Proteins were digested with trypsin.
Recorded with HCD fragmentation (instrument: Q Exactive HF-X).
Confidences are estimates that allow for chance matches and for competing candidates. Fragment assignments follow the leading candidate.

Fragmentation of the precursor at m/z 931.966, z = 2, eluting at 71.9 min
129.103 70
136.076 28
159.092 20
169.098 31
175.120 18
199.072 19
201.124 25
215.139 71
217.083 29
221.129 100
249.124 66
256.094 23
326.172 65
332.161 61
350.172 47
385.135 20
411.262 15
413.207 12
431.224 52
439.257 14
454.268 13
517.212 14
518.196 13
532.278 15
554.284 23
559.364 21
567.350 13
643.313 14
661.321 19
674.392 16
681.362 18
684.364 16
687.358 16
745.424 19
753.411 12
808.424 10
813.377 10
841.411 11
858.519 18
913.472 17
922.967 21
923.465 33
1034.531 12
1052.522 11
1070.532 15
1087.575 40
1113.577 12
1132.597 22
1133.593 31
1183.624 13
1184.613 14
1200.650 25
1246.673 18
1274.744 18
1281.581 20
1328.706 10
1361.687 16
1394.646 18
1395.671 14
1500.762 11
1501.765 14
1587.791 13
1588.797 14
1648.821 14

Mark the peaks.
| m/z | ion |
|---|---|
| 175.120 | y1 |
| 559.364 | y5 |
| 674.392 | y6 |
| 745.424 | y7 |
| 858.519 | y8 |
| 1087.575 | y10 |
| 1200.650 | y11 |
| 1328.706 | y12 |
| 1500.762 | y14 |
| 1587.791 | y15 |
| 1070.532 | y10-NH3 |
| 1183.624 | y11-NH3 |
| 517.212 | b5-H2O |
| 518.196 | b5-NH3 |
| 922.967 | prec-H2O++ |
| 923.465 | prec-NH3++ |
| 1501.765 | y14 13C |
| 1588.797 | y15 13C |

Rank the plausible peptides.
QFSGDQLNDLADTAIVR - confident, 99%